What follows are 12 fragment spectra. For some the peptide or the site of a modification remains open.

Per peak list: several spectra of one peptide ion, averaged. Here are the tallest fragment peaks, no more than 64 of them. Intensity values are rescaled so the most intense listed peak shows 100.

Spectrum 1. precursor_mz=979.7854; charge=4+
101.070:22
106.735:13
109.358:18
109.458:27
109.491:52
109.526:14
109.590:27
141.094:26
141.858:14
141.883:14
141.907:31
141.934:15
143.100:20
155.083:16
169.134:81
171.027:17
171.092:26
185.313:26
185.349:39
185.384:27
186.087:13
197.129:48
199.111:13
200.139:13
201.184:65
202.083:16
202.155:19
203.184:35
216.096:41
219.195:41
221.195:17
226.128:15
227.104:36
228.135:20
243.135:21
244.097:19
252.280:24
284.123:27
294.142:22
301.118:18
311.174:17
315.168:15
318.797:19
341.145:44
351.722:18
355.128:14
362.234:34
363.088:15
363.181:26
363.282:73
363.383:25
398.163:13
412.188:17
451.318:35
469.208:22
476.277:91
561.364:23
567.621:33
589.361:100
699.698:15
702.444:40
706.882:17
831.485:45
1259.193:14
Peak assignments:
b(3)+: 589.361
b(2)+: 476.277
b(5)+: 831.485
internal-PEN: 341.145
b(4)+: 702.444
y(1)+: 451.318
b(1)+: 362.234
internal-GPE: 284.123
a(3)+: 561.364
Imm-Q: 101.070
internal-NEG: 301.118
internal-NPV: 311.174
internal-PENA: 412.188
internal-SQV: 315.168
internal-GPEN: 398.163
Rank 1: [+304.2054]-GNILELGPENASQVILSNPVLNEGALEELM[+15.9949]K[+304.2054]
Estimated confidence: 60%
Runners-up: anything else (40%)

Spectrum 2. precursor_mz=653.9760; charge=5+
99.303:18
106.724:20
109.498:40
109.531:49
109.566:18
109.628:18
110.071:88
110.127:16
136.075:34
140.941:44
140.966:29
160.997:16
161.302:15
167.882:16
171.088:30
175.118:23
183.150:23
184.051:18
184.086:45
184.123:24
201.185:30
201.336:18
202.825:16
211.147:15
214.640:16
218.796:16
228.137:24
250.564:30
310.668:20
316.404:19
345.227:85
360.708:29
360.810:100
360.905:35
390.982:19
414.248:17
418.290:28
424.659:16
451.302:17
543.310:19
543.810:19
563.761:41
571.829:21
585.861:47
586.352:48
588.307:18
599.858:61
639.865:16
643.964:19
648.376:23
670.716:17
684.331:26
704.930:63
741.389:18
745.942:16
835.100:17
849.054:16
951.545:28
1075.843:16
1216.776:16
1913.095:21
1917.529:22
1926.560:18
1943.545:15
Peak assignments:
Imm-H: 110.071
y(3)+: 345.227
b(10)++: 704.930
b(8)++: 599.858
y(8)+: 951.545
b(1)+: 418.290
internal-AVG: 228.137
y(1)+: 175.118
b(9)++: 648.376
b(7)++ isotope: 543.810
b(7)++: 543.310
y(5)+: 588.307
b(9)-NH3++: 639.865
Rank 1: [+304.2054]-LEPTRPSIPIMLAVGAVHQHLIQN[+0.9840]GLR
Estimated confidence: 85%
Runners-up: anything else (15%)

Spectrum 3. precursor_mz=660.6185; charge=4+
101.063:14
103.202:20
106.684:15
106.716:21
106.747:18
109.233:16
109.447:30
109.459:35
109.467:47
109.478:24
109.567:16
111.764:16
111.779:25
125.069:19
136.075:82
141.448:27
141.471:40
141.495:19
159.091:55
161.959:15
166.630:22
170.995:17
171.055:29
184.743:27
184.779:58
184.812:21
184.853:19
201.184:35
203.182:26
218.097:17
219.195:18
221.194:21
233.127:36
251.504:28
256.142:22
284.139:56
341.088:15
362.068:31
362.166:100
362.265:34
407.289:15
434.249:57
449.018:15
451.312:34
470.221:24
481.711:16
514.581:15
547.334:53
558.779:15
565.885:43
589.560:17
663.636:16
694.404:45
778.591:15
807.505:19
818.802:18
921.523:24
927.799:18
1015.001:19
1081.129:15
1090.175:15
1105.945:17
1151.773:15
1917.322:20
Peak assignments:
Imm-Y: 136.075
b(1)+: 434.249
Imm-W: 159.091
b(2)+: 547.334
b(3)+: 694.404
y(1)+: 451.312
b(5)+: 921.523
internal-PWW: 470.221
Rank 1: [+304.2054]-ELFINVPWWYIPYYK[+304.2054]
Estimated confidence: 90%
Runners-up: none in contention

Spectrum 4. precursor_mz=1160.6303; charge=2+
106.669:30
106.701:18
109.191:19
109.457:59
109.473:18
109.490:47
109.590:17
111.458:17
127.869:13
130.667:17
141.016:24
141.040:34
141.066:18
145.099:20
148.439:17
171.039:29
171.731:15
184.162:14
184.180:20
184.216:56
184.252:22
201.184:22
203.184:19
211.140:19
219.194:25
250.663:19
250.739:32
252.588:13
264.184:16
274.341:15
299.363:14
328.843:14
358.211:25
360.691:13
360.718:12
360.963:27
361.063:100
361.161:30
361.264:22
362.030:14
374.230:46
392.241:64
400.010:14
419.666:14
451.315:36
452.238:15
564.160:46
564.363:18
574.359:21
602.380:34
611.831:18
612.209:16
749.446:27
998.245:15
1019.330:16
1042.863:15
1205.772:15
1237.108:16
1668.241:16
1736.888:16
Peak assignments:
b(1)+: 392.241
y(1)+: 451.315
b(3)+: 602.380
b(4)+: 749.446
Rank 1: [+304.2054]-SPIFLGSYDDVEEIK[+304.2054]
Estimated confidence: 90%
Runners-up: none in contention

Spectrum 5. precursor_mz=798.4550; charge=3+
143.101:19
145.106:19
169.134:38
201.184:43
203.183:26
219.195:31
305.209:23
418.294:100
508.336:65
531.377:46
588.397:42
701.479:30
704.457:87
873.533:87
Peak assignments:
b(1)+: 418.294
b(6)+: 873.533
y(4)+: 704.457
y(2)+: 508.336
b(2)+: 531.377
b(3)+: 588.397
b(4)+: 701.479
whole tag: 305.209
Rank 1: [+304.2054]-ILGLGDLGC[+57.0215]QGMGIPVGK[+304.2054]
Estimated confidence: 90%
Runners-up: none in contention

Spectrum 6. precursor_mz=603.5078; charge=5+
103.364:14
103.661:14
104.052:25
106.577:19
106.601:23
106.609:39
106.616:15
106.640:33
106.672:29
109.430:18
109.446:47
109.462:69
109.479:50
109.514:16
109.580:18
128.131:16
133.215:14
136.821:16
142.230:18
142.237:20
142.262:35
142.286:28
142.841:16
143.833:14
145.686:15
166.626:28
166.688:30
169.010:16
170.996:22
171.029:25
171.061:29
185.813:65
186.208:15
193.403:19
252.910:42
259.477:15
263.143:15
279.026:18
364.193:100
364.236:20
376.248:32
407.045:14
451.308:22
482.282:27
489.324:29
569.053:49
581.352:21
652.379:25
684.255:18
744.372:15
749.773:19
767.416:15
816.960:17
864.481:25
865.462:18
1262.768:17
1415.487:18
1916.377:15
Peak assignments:
b(1)+: 376.248
b(2)+: 489.324
y(4)+: 482.282
y(8)+: 864.481
Imm-M: 104.052
y(6)+: 652.379
y(5)+: 581.352
y(7)+: 767.416
Rank 1: [+304.2054]-AITLPGEGEIMDMMAVADPDAVHAVR
Estimated confidence: 90%
Runners-up: none in contention

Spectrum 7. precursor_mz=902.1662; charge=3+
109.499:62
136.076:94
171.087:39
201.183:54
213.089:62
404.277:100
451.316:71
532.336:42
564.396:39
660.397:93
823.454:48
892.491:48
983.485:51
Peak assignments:
b(1)+: 404.277
Imm-Y: 136.076
b(3)+: 660.397
y(1)+: 451.316
internal-PD: 213.089
b(5)+: 983.485
b(4)+: 823.454
b(2)+: 532.336
y(2)+: 564.396
Rank 1: [+304.2054]-VQQYC[+57.0215]YLLNDLTPDLLK[+304.2054]
Estimated confidence: 90%
Runners-up: none in contention

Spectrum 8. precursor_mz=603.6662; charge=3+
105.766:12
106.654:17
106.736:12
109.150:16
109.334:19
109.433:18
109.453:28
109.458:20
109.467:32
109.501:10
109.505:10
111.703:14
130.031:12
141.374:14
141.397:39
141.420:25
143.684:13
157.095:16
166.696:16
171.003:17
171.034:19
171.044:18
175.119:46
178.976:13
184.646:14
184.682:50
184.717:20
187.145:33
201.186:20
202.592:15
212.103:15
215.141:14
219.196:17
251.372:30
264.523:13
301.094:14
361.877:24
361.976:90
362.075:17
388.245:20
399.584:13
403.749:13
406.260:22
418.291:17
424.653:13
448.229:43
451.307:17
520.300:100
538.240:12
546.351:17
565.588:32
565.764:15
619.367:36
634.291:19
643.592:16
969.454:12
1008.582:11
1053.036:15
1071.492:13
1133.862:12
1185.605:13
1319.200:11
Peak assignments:
b(2)+: 520.300
y(1)+: 175.119
y(3)+: 448.229
b(3)+: 619.367
b(1)+: 406.260
y(5)+: 634.291
Rank 1: [+304.2054]-TNVAGTLTLADIC[+57.0215]R
Estimated confidence: 90%
Runners-up: none in contention

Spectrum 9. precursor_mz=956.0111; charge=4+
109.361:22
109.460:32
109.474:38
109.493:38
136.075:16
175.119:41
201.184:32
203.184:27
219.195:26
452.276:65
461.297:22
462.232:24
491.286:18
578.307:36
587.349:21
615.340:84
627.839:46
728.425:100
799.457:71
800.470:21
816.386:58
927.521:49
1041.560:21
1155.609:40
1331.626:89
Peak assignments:
b(3)+: 728.425
y(13)+: 1331.626
b(2)+: 615.340
b(4)+: 799.457
b(1)+: 452.276
y(8)+: 816.386
b(5)+: 927.521
y(1)+: 175.119
b(7)+: 1155.609
y(4)+: 462.232
a(2)+: 587.349
b(6)+: 1041.560
b(4)+ isotope: 800.470
Imm-Y: 136.075
Rank 1: [+304.2054]-FYLAQNNVMFEGILLK[+304.2054]PSMVTPGAEATDR
Estimated confidence: 90%
Runners-up: none in contention

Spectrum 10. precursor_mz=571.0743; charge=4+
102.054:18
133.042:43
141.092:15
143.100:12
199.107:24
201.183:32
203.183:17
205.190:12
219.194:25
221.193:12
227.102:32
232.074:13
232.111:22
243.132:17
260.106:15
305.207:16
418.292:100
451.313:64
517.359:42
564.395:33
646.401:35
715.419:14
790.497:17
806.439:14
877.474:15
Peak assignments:
b(1)+: 418.292
y(1)+: 451.313
Imm-C(cam): 133.042
b(2)+: 517.359
b(3)+: 646.401
y(2)+: 564.395
internal-PE: 227.102
internal-PE-CO: 199.107
internal-C[+57.0215]V-CO: 232.111
Imm-E: 102.054
internal-IE: 243.132
y(4)+: 790.497
whole tag: 305.207
internal-C[+57.0215]V: 260.106
b(5)+: 877.474
b(4)+: 806.439
internal-C[+57.0215]A: 232.074
Rank 1: [+304.2054]-IVEC[+57.0215]AC[+57.0215]VIELPELK[+304.2054]
Estimated confidence: 99%
Runners-up: none in contention

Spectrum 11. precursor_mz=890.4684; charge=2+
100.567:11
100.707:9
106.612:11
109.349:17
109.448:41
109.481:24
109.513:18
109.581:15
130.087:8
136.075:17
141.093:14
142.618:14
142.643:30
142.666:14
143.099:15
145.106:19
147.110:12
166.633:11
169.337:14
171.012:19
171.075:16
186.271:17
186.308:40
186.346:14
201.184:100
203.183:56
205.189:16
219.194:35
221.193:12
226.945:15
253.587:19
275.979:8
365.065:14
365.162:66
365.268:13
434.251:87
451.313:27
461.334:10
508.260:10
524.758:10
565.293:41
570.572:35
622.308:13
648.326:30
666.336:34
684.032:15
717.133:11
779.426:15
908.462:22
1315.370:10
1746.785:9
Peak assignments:
b(1)+: 434.251
b(2)+: 565.293
b(3)+: 666.336
b(3)-H2O+: 648.326
y(1)+: 451.313
b(5)+: 908.462
Imm-Y: 136.075
b(4)+: 779.426
Rank 1: [+304.2054]-EMTLEEYEK[+304.2054]
Estimated confidence: 99%
Runners-up: none in contention

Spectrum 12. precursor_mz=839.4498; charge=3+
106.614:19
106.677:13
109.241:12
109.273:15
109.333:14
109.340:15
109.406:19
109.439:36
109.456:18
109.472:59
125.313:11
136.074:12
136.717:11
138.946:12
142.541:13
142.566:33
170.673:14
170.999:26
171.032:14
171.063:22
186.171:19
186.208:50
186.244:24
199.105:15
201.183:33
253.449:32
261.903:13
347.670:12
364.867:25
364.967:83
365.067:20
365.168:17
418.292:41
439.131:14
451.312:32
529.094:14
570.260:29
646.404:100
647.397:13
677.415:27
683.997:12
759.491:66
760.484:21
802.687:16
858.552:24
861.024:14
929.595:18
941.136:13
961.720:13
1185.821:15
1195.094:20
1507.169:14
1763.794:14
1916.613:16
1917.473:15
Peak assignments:
b(3)+: 646.404
b(4)+: 759.491
b(1)+: 418.292
y(1)+: 451.312
y(3)+: 677.415
b(5)+: 858.552
b(4)+ isotope: 760.484
b(6)+: 929.595
b(3)+ isotope: 647.397
Rank 1: [+304.2054]-LLDIVAC[+57.0215]TTC[+57.0215]FGPSPEK[+304.2054]
Estimated confidence: 90%
Runners-up: none in contention

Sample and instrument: Sample organism: Arabidopsis thaliana. Fragmented by HCD.